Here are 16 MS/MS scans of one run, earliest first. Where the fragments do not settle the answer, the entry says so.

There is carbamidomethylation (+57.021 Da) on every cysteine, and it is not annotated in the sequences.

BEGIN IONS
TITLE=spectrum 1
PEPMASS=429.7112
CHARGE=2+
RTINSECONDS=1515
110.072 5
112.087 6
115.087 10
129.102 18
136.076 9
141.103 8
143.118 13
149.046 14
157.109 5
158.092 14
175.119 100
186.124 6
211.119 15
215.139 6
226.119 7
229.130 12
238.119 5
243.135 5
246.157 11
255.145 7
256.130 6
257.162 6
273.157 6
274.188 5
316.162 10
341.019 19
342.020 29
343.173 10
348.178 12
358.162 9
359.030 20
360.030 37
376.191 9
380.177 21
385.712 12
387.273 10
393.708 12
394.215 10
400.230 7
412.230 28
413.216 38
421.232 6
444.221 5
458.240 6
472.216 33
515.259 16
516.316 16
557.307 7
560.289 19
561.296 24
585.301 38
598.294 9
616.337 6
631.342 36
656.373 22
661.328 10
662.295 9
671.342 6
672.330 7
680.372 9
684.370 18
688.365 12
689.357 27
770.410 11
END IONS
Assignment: VPM[Oxidation]GPADR
P(correct): 99%
Lower-ranked matches: none in contention
Bonds covered: 5 of 7 | Neutral mass: 857.408 Da
Ion assignments: 175.12 y1 | 380.18 y7(2+) | 515.26 y5 | 158.09 y1-17 | 348.18 y7-64(2+) | 343.17 y3-18 | 662.30 y6 | 598.29 y6-64 | 112.09 imm R-17 | 458.24 y4 | 157.11 y1-18
Likely co-fragmented peptide: ARDELVR, charge 2, m/z 429.74; its peaks: 274.19 y2 | 387.27 y3 | 472.22 b4 | 516.32 y4 | 585.30 b5 | 631.34 y5 | 684.37 b6

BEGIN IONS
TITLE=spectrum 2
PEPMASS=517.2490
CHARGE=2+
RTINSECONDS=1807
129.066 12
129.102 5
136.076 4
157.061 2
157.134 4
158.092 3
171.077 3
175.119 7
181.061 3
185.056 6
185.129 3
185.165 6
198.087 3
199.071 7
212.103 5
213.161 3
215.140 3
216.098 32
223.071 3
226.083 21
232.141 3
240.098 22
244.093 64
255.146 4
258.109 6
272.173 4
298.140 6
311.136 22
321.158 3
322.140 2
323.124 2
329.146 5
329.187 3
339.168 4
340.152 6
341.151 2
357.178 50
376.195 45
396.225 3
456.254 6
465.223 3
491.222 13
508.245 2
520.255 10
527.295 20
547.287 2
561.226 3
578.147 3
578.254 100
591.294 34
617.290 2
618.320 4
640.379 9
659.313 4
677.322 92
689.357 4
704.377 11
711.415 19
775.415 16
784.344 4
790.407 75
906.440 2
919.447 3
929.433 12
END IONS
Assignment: NELVSDGSGR
P(correct): 99%
Lower-ranked matches: none in contention
Bonds covered: 8 of 9 | Neutral mass: 1032.483 Da
Ion assignments: 578.25 y6 | 677.32 y7 | 790.41 y8 | 244.09 b2 | 357.18 b3 | 376.20 y4 | 216.10 a2 | 226.08 b2-18 | 491.22 y5 | 175.12 y1 | 185.17 int. LV-28 | 340.15 b3-17 | 659.31 y7-18 | 339.17 y7(2+) | 784.34 b8-18 | 329.19 a3 | 158.09 y1-17 | 561.23 y6-17 | 919.45 y9 | 213.16 int. LV | 232.14 y2 | 508.25 parent-18(2+)
Likely co-fragmented peptide: EQAIATM[Oxidation]PR, charge 2, m/z 516.76; its peaks: 258.11 b2 | 272.17 y2 | 329.15 b3 | 520.26 y4 | 591.29 y5 | 704.38 y6 | 775.42 y7

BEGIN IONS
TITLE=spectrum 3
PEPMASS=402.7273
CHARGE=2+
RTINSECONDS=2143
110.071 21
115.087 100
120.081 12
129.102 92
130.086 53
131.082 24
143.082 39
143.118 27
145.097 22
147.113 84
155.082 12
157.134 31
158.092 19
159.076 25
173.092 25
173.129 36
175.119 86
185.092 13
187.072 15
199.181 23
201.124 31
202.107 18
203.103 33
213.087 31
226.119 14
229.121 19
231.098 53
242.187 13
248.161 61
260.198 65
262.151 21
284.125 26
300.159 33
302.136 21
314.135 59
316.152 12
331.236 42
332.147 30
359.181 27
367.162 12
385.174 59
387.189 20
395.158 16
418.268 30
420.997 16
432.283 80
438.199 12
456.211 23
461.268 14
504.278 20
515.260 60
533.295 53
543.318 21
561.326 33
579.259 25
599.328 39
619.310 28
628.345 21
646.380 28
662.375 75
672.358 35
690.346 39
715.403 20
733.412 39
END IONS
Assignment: ASLDAVTK
P(correct): 99%
Lower-ranked matches: none in contention
Bonds covered: 6 of 7 | Neutral mass: 803.440 Da
Ion assignments: 129.10 y1-18 | 147.11 y1 | 248.16 y2 | 130.09 y1-17 | 533.30 y5 | 733.41 y7 | 300.16 int. LDA | 201.12 y4-17(2+) | 418.27 y4 | 646.38 y6 | 159.08 b2 | 131.08 a2 | 715.40 y7-18 | 387.19 b4 | 316.15 int. SLD

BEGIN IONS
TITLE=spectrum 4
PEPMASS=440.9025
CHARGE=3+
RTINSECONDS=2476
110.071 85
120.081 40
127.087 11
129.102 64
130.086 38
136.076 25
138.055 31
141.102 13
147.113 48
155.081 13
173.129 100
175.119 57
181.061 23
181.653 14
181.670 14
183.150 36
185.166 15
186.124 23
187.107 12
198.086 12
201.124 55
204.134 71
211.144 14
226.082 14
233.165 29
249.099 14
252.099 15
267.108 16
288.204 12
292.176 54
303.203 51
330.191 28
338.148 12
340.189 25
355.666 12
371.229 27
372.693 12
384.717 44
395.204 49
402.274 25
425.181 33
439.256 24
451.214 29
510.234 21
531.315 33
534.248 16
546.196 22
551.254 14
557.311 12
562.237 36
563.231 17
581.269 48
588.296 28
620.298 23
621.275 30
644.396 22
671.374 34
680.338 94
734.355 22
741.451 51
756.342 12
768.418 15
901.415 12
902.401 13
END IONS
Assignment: QNAEHPIEVVGK
P(correct): 99%
Lower-ranked matches: none in contention
Bonds covered: 7 of 11 | Neutral mass: 1319.686 Da
Ion assignments: 110.07 imm H | 204.13 y2 | 129.10 y1-18 | 741.45 y7 | 303.20 y3 | 147.11 y1 | 130.09 y1-17 | 562.24 b5-18 | 531.32 y5 | 425.18 b4-18 | 451.21 b8-18(2+) | 371.23 y7(2+) | 340.19 int. PIE | 402.27 y4 | 439.26 int. PIEV | 186.12 y2-18 | 644.40 y6 | 226.08 b2-17 | 902.40 b8-17 | 338.15 int. AEH | 187.11 y2-17 | 901.42 b8-18

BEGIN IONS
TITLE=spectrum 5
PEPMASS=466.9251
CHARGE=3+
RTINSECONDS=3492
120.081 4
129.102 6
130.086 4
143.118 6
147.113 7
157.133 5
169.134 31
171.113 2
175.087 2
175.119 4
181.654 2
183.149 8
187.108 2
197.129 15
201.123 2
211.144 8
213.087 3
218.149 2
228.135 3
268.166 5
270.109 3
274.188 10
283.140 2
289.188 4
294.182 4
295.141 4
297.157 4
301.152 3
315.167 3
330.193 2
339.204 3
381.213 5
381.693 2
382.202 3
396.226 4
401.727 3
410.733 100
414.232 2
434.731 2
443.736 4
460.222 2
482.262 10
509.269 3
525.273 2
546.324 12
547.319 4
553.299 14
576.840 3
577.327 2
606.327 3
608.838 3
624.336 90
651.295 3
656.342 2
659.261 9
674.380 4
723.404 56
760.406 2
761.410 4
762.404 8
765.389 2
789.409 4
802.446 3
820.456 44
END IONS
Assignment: LNSVVPDGAGTVAAK
P(correct): 90%
Lower-ranked matches: none in contention
Bonds covered: 10 of 14 | Neutral mass: 1397.753 Da
Ion assignments: 546.32 y6 | 147.11 y1 | 129.10 y1-18 | 674.38 y8 | 443.74 y10(2+) | 789.41 y9 | 297.16 b3-18 | 396.23 b4-18 | 130.09 y1-17 | 289.19 y3 | 315.17 b3 | 228.14 b2 | 201.12 y2-17 | 414.23 b4 | 218.15 y2 | 434.73 y10-18(2+)

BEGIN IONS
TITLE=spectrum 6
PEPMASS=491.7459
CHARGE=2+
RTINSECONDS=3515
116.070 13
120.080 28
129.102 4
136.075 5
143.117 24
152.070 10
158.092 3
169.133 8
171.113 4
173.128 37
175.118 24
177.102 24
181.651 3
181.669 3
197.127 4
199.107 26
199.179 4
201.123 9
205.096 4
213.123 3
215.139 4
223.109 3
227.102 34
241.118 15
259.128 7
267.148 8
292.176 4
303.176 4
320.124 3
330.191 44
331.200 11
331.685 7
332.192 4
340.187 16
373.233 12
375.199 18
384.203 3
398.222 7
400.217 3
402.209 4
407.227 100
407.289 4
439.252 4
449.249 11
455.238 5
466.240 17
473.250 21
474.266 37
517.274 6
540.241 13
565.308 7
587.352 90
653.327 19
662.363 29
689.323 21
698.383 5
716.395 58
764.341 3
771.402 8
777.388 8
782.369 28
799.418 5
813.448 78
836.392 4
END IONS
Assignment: GFDPVYGAR isolated at M+1
P(correct): 90%
Lower-ranked matches: none in contention
Bonds covered: 6 of 8 | Neutral mass: 981.477 Da (M+1 peak)
Ion assignments: 662.36 y6 | 120.08 imm F | 177.10 a2 | 175.12 y1 | 466.24 y4 | 777.39 y7 | 331.69 y6(2+) | 565.31 y5 | 136.08 imm Y | 205.10 b2 | 303.18 y3 | 320.12 b3 | 158.09 y1-17
Likely co-fragmented peptide: AVPELVAER, charge 2, m/z 492.28; its peaks: 171.11 b2 | 375.20 y3 | 474.27 y4 | 587.35 y5 | 716.40 y6 | 813.45 y7

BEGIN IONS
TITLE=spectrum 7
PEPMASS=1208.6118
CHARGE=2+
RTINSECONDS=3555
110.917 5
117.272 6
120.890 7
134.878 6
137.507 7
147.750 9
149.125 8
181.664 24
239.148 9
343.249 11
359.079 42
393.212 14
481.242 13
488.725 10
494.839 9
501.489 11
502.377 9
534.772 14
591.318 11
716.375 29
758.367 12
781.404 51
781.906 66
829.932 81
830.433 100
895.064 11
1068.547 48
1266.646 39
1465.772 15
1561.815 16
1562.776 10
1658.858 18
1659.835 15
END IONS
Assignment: SVQSPASTPPPTPTPPSAPSAGQTR
P(correct): 60%
Lower-ranked matches: anything else (40%)
Neutral mass: 2415.209 Da
Ion assignments: 830.43 y17(2+)+i | 829.93 y17(2+) | 781.91 y16(2+)+i | 781.40 y16(2+) | 1068.55 y11 | 1266.65 y13 | 716.38 y7 | 1658.86 y17 | 1561.82 y16 | 393.21 int. TPPP | 481.24 b5-18 | 758.37 b8 | 591.32 int. PPPTPT

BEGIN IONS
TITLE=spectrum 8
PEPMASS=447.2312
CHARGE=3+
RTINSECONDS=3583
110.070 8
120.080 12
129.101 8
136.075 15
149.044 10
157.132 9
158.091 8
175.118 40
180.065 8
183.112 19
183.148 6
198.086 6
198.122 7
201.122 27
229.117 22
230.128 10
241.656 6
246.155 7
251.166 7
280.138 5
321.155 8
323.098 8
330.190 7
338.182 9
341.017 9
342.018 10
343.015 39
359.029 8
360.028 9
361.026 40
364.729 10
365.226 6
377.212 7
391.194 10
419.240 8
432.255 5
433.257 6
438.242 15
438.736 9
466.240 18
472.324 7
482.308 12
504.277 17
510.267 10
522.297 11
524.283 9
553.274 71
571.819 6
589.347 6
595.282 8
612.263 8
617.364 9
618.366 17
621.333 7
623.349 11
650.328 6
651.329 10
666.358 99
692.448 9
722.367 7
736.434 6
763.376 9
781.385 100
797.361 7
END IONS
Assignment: AAHPLNDPFTTR
P(correct): 90%
Lower-ranked matches: none in contention
Bonds covered: 5 of 11 | Neutral mass: 1338.672 Da
Ion assignments: 175.12 y1 | 120.08 imm F | 524.28 y4 | 158.09 y1-17 | 110.07 imm H | 377.21 y3 | 621.33 y5 | 280.14 b3
Likely co-fragmented peptide: LDLSQYR, charge 2, m/z 447.74; its peaks: 229.12 b2 | 338.18 y2 | 466.24 y3 | 553.27 y4 | 666.36 y5 | 781.39 y6

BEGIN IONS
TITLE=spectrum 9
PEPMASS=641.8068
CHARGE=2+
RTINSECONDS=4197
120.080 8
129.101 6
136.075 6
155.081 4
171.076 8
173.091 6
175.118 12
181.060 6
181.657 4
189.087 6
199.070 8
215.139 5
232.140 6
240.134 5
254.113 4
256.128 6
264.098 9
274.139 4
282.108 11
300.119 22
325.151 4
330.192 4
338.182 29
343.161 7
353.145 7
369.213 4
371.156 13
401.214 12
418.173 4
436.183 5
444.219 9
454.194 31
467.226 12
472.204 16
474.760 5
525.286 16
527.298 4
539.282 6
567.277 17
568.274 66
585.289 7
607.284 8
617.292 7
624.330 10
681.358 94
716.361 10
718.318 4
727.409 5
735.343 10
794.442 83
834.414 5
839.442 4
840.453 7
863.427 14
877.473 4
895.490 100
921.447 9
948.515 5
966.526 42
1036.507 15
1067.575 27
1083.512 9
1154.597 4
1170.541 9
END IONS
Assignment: VDFSVQYPDGR
P(correct): 90%
Lower-ranked matches: none in contention
Bonds covered: 7 of 10 | Neutral mass: 1281.599 Da
Ion assignments: 175.12 y1 | 735.34 y6 | 921.45 y8 | 444.22 y4 | 120.08 imm F | 607.28 y5 | 232.14 y2 | 136.08 imm Y | 834.41 y7 | 718.32 y6-17
Likely co-fragmented peptide: ESTATLITEYR, charge 2, m/z 642.33; its peaks: 338.18 y2 | 467.23 y3 | 568.27 y4 | 681.36 y5 | 794.44 y6 | 895.49 y7 | 966.53 y8 | 1067.58 y9

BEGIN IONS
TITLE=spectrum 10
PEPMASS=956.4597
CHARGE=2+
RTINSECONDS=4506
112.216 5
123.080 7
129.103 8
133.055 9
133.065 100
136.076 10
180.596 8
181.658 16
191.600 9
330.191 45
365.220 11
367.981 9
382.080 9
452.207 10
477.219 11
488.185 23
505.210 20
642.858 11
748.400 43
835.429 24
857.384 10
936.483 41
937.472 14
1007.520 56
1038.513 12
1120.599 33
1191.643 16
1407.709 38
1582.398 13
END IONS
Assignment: GSM[Oxidation]NVTDALATSPNTAFAK
P(correct): 90%
Lower-ranked matches: none in contention
Bonds covered: 8 of 18 | Neutral mass: 1910.905 Da
Ion assignments: 1007.52 y10 | 748.40 y7 | 936.48 y9 | 1407.71 y14 | 1120.60 y11 | 835.43 y8 | 488.19 b5-17 | 505.21 b5 | 1191.64 y12 | 365.22 y3 | 129.10 y1-18

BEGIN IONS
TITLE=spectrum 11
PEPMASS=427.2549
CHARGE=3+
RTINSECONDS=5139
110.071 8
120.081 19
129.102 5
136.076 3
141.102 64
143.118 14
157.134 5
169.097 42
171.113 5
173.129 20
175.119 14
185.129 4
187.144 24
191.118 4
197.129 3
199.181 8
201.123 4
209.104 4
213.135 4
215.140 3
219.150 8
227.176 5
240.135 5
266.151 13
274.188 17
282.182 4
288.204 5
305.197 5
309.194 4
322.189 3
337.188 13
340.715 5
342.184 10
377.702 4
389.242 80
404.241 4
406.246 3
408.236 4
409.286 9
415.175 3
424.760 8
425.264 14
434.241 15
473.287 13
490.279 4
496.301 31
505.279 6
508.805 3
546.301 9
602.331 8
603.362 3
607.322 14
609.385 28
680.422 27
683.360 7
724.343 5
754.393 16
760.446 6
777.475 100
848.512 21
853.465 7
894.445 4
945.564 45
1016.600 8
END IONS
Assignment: TVLIVAHGNSLR
P(correct): 90%
Lower-ranked matches: none in contention
Bonds covered: 7 of 11 | Neutral mass: 1278.743 Da
Ion assignments: 173.13 a2 | 754.39 y7 | 175.12 y1 | 342.18 y6(2+) | 409.29 b4-18 | 546.30 y5 | 110.07 imm H | 853.47 y8 | 683.36 y6 | 288.20 y2 | 201.12 b2 | 377.70 y7(2+)

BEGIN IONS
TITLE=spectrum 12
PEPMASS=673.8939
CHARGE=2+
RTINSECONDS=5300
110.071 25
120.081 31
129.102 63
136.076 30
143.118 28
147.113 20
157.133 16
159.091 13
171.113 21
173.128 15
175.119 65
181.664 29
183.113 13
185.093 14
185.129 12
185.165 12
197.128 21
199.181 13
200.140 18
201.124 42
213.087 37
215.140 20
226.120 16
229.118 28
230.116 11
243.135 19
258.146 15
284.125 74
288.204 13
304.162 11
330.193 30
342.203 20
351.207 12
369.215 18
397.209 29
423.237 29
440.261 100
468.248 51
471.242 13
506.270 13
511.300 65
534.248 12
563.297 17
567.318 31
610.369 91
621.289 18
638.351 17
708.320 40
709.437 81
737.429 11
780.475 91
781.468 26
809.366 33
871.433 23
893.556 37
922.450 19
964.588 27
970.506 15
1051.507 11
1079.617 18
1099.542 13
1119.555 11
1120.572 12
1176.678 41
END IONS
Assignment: AVPDALAVVAPPAR
P(correct): 99%
Lower-ranked matches: none in contention
Bonds covered: 10 of 13 | Neutral mass: 1345.773 Da
Ion assignments: 440.26 y4 | 610.37 y6 | 780.48 y8 | 709.44 y7 | 284.13 int. PDA | 511.30 y5 | 175.12 y1 | 468.25 int. PDALA | 1176.68 y12 | 213.09 int. PD | 893.56 y9 | 567.32 b6 | 397.21 int. PDAL | 423.24 y4-17 | 143.12 a2 | 964.59 y10 | 197.13 int. VP | 171.11 b2 | 1079.62 y11 | 638.35 b7 | 185.09 int. PD-28 | 737.43 b8
Likely co-fragmented peptide: IAWKGDEAVELTSSTEER, charge 3, m/z 674.33; its peaks: 185.13 b2 | 304.16 y2 | 621.29 y5 | 708.32 y6 | 809.37 y7 | 871.43 b8 | 922.45 y8 | 970.51 b9 | 1099.54 b10

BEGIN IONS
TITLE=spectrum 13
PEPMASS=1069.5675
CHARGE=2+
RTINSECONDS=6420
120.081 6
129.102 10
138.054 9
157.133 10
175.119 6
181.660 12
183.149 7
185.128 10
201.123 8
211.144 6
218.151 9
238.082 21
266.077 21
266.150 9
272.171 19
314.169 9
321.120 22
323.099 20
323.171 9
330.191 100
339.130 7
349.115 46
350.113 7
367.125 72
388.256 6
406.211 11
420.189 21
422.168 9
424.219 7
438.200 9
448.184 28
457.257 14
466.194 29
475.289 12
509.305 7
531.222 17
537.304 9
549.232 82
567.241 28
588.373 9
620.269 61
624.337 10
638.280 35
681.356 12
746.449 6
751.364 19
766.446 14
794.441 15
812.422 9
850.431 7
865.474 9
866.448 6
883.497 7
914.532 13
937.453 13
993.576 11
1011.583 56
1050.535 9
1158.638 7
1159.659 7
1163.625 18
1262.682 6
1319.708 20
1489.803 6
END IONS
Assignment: ALEYATGLGVLIAQHAEEPR
P(correct): 90%
Lower-ranked matches: none in contention
Bonds covered: 10 of 19 | Neutral mass: 2137.120 Da
Ion assignments: 1319.71 y12 | 272.17 y2 | 1163.63 y10 | 937.45 y8 | 157.13 a2 | 185.13 b2 | 314.17 b3 | 1050.54 y9 | 175.12 y1 | 1489.80 y14 | 1262.68 y11

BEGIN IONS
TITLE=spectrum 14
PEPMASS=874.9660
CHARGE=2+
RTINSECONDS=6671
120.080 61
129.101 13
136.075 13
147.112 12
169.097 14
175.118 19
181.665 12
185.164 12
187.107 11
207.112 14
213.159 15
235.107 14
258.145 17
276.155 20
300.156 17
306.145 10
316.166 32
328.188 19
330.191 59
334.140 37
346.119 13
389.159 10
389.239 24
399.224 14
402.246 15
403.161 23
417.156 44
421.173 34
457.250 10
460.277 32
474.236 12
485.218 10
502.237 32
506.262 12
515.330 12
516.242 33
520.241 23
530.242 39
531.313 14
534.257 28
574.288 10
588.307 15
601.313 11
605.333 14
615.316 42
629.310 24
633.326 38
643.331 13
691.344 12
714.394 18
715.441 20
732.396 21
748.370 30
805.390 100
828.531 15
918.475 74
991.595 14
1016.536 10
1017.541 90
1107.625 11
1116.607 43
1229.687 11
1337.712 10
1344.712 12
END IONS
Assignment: VSFADLVVLGGCAAIEK
P(correct): 99%
Lower-ranked matches: none in contention
Bonds covered: 14 of 16 | Neutral mass: 1747.917 Da
Ion assignments: 805.39 y8 | 1017.54 y10 | 918.48 y9 | 120.08 imm F | 1116.61 y11 | 615.32 b6-18 | 633.33 b6 | 334.14 int. FAD | 421.17 int. SFAD | 316.17 b3-18 | 502.24 b5-18 | 460.28 y4 | 748.37 y7 | 389.24 y3 | 520.24 b5 | 732.40 b7 | 276.16 y2 | 328.19 int. DLV | 714.39 b7-18 | 258.15 y2-18 | 300.16 int. ADL | 213.16 int. LV | 235.11 int. SF | 399.22 int. ADLV | 531.31 y5 | 605.33 a6 | 207.11 int. SF-28 | 169.10 b2-18 | 129.10 y1-18 | 346.12 int. GGCA | 691.34 y6 | 1344.71 y13 | 185.16 int. LV-28 | 147.11 y1 | 1229.69 y12 | 187.11 b2 | 306.15 int. SFA

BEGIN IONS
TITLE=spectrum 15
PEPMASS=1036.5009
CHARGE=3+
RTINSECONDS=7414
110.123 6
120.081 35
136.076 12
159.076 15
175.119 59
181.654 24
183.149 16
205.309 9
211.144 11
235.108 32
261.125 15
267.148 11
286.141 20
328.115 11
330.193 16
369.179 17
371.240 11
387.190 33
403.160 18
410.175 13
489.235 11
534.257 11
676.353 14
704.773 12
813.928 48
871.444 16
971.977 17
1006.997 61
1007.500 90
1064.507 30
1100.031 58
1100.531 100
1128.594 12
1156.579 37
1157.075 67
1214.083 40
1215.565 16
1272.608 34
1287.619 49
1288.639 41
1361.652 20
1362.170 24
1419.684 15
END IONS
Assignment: TGIDFFDIADAAEDVVRPAMPAECLLDR
P(correct): 90%
Lower-ranked matches: none in contention
Bonds covered: 13 of 27 | Neutral mass: 3106.481 Da
Ion assignments: 1100.53 y20(2+)+i | 1007.50 y18(2+)+i | 1157.08 y21(2+)+i | 1007.00 y18(2+) | 175.12 y1 | 1100.03 y20(2+) | 1287.62 y23(2+) | 813.93 y14(2+) | 1214.08 y22(2+) | 1156.58 y21(2+) | 120.08 imm F | 1272.61 y11 | 387.19 b4 | 1064.51 y19(2+) | 286.14 int. GID | 369.18 b4-18 | 871.44 y15(2+) | 159.08 b2 | 676.35 y5 | 534.26 b5

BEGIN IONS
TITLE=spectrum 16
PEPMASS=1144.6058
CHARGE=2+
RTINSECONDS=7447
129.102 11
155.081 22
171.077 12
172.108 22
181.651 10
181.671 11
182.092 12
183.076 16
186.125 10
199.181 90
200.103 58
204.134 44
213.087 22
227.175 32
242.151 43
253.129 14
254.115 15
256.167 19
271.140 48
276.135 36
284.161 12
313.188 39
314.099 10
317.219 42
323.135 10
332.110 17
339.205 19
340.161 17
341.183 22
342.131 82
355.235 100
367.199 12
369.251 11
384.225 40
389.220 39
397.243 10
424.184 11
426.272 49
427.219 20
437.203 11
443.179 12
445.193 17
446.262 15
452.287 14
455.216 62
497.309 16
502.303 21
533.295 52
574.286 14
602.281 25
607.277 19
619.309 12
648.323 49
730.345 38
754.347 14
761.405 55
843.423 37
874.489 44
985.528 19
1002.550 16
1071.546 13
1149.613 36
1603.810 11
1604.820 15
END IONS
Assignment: LIQAASTPDEIFQLIDSELGK
P(correct): 99%
Lower-ranked matches: none in contention
Bonds covered: 14 of 20 | Neutral mass: 2287.197 Da
Ion assignments: 355.24 b3 | 199.18 a2 | 342.13 int. PDE | 455.22 int. PDEI | 761.41 y7 | 533.30 y5 | 648.32 y6 | 426.27 b4 | 271.14 int. QAA | 204.13 y2 | 874.49 y8 | 317.22 y3 | 384.23 int. IQAA | 313.19 int. IQA | 389.22 int. IFQ | 730.35 int. PDEIFQ | 1149.61 y10 | 227.18 b2 | 602.28 int. PDEIF | 502.30 int. IFQL | 985.53 y9-17 | 445.19 int. IDSE | 332.11 int. DSE | 1002.55 y9 | 497.31 b5 | 1604.82 y14+i | 446.26 y4 | 443.18 int. TPDE | 129.10 y1-18 | 1603.81 y14 | 186.13 y2-18 | 314.10 int. DSE-18

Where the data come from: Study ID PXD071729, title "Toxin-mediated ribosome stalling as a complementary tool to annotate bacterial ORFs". Sample organism: Mycobacterium tuberculosis H37Rv. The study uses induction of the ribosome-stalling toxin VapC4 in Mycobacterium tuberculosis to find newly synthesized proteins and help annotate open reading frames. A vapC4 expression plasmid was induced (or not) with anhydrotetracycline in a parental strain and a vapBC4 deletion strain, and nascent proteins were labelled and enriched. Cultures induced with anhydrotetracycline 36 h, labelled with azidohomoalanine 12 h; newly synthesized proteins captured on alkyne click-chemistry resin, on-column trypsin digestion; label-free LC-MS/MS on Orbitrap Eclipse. Proteolysis was carried out with trypsin. Spectra from Orbitrap Eclipse.